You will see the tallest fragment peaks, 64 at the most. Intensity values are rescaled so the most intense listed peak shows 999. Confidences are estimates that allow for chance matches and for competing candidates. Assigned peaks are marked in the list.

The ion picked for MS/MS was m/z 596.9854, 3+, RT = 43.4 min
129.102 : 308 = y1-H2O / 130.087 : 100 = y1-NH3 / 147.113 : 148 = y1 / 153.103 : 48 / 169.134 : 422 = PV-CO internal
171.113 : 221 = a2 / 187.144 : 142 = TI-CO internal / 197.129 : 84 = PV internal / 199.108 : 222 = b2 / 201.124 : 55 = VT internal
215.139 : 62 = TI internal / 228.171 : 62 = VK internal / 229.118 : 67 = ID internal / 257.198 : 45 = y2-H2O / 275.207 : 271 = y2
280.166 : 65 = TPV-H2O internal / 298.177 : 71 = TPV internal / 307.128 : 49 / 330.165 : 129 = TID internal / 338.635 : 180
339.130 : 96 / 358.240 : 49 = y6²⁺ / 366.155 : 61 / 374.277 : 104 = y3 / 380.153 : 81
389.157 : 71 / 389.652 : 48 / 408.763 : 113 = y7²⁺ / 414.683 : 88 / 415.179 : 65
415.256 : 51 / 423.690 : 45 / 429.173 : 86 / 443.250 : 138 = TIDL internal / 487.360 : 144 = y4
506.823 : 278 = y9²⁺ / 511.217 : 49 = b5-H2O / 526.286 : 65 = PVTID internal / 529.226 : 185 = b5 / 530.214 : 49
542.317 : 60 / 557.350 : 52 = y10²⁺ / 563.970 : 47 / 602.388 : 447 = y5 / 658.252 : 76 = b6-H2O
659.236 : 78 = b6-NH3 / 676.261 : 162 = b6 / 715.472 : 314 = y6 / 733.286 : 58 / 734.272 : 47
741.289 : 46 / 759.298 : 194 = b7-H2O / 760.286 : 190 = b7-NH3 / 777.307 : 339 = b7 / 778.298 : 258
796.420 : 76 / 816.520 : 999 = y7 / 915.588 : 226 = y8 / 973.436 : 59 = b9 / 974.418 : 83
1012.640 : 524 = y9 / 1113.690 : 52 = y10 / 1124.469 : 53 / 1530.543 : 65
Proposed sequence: TPSNEM(ox)TPVTIDLVKK
Reliability: probable
Modifications: oxidation on M6 | Molecular formula: C77H133N19O27S | Theoretical neutral mass: 1787.9339 Da | Precursor mass error: +0.3 ppm | Bond coverage: 12 of 15 | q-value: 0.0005 | Precursor neutral mass: 1787.934 Da

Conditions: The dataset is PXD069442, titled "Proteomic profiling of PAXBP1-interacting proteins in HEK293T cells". The biological material was derived from Homo sapiens. The study maps the protein interaction network of the spliceosome assembly factor PAXBP1 in HEK293T cells to understand how it mediates spliceosome assembly and alternative splicing. Experimental condition: strain: HEK293T; material: cells; extract: in-gel tryptic digest of gel slices. The digest was prepared with trypsin. The fragmentation method was HCD, and the measurements were made on Orbitrap Fusion.